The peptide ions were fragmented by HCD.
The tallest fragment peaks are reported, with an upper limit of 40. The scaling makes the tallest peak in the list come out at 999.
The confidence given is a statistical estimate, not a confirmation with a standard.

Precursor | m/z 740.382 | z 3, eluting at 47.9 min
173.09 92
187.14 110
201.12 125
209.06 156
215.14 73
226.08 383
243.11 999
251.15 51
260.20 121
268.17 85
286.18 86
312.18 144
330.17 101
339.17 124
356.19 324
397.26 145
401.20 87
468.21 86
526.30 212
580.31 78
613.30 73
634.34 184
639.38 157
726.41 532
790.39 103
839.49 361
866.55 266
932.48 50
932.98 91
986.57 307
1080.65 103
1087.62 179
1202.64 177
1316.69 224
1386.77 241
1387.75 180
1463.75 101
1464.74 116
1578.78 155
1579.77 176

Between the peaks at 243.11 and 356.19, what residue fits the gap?
The residue matching the gap of 113.08 is leucine or isoleucine (L/I), residue mass 113.08.

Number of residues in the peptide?
19 residues long.

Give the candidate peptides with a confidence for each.
#1 NQIATLDFNDTFLSIEHLK (99%)

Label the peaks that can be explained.
AT internal: 173.09
TL-CO internal: 187.14
LS internal: 201.12
TL internal: 215.14
b(2)-NH3: 226.08
b(2): 243.11
HL internal: 251.15
y(2): 260.20
IAT-H2O internal: 268.17
IAT internal: 286.18
TLD internal: 330.17
b(3)-NH3: 339.17
b(3): 356.19
y(3): 397.26
ATLD internal: 401.20
y(4): 526.30
y(5): 639.38
y(6): 726.41
y(7): 839.49
y(16)^2: 932.48
y(16)^2 iso1: 932.98
y(8): 986.57
y(9): 1087.62
y(10): 1202.64
y(11): 1316.69
y(12): 1463.75
y(12) iso1: 1464.74
y(13): 1578.78

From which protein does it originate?
RNA helicase aquarius (AQR, O60306), residues 707 to 725.

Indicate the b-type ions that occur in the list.
b2 and b3.